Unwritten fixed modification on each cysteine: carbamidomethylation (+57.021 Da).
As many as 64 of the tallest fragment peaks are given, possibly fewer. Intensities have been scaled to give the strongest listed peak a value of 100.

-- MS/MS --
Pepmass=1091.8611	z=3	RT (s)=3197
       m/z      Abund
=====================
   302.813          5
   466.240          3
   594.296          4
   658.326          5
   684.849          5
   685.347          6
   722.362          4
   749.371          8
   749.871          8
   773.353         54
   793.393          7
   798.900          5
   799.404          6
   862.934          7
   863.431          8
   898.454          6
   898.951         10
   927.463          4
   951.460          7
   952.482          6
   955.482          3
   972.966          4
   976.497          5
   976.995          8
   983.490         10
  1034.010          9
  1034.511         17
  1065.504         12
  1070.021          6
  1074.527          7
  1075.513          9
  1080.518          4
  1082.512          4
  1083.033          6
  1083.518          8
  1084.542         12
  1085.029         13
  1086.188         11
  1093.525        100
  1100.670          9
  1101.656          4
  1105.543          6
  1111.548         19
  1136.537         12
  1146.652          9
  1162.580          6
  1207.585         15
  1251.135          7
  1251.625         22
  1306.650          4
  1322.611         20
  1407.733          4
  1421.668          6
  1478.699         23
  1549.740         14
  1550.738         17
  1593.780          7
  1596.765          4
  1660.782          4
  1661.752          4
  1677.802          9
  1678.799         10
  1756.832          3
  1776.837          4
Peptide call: RQSGQTDPLQKEEVQAGVDAANSAAQQYQR
Estimated confidence: 90%
Error: -4.7 ppm | Bonds covered: 19 of 29 | Observed mass: 3272.561 Da | Order taken from the database: R1-T6, P8-L9, K11-E12, S23-A24, Y28-R30
Peak annotations:
ion	m/z
y_3 +YQR	466.240
y_4 +Q	594.296
y_5 +Q	722.362
y_6 +A	793.393
y_8 +SA	951.460
y_9 +N	1065.504
y_10 +A	1136.537
y_11 +A	1207.585
y_12 +D	1322.611
y_13 +V	1421.668
y_14 +G	1478.699
y_15 +A	1549.740
y_16 +Q	1677.802
y_17 +V	1776.837
y_23^2	1251.135
b_6	658.326
b_7 +D	773.353
b_9 +PL	983.490
b_10 +Q	1111.548
b_12^2 +KE	684.849
b_13^2 +E	749.371
b_14^2 +V	798.900
b_15^2 +Q	862.934
b_16^2 +A	898.454
b_18^2 +GV	976.497
b_19^2 +D	1034.010
y_16-17	1660.782
y_29-17^2	1550.738
b_10-18	1093.525
prec-17^3	1086.188
b_12^2 M+1	685.347
b_13^2 M+1	749.871
b_14^2 M+1	799.404
b_15^2 M+1	863.431
b_16^2 M+1	898.951
b_18^2 M+1	976.995
b_19^2 M+1	1034.511
y_16 M+1	1678.799

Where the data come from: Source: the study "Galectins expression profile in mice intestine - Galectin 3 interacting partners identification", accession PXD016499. Biological source: Mus musculus. Sample details: strain: C57BL/6; material: jejunum enterocytes. Protease used: trypsin. The experiment used HCD for fragmentation.